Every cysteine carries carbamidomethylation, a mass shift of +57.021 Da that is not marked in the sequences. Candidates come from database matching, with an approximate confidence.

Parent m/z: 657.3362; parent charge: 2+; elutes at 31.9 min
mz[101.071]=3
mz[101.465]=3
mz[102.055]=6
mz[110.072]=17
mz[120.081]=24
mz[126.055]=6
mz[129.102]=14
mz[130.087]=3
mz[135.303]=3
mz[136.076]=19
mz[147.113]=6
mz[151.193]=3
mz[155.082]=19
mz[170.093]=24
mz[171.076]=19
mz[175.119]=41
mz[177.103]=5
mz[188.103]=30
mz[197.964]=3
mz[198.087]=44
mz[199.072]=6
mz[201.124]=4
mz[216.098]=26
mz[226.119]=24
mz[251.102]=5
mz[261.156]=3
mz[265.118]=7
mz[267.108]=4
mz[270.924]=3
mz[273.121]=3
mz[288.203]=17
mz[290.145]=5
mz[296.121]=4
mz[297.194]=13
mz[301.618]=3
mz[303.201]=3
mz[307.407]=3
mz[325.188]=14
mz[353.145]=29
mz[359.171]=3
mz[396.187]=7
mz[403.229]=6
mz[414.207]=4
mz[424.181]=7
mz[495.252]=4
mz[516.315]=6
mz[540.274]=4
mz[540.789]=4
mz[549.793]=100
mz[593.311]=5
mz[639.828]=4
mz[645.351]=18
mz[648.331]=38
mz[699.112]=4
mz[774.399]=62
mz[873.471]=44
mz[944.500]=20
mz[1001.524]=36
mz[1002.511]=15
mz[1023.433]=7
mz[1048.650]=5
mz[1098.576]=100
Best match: QSPGAVEEILDR (firm, 99%)
Modified residues: none; Formula: C55H92N16O21; Calculated mass: 1312.6623 Da; Precursor error: -3.4 ppm; Intensity explained: 73%; Source protein: BET1-like protein (BET1L, Q9NYM9); Location: 8-19; Protein's organism: Homo sapiens
Identified fragments: y10 (1098.576), y10^2 (549.793), y6 (774.399), b2-18 (198.087), y7 (873.471), y1 (175.119), prec-18^2 (648.331), y9 (1001.524), a2 (188.103), b4-17 (353.145), b2 (216.098), int(PGA) (226.119), y8 (944.500), int(PG) (155.082), y5 (645.351), int(PGAV) (325.188), b5-17 (424.181), y4 (516.315), b2-17 (199.072), immonium E (102.055), y3 (403.229), y11^2 (593.311), y2 (290.145), y10-18^2 (540.789), b3-17 (296.121), b6 (540.274), y2-17 (273.121), a1 (101.071)

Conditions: The analysed material came from Homo sapiens. Experimental condition: run type: fraction series; strain: Hep3B; material: cells; health: hepatocellular carcinoma; method: Q Exactive, data-dependent LC-MS/MS; fraction: fraction 20. Fragmentation method: HCD.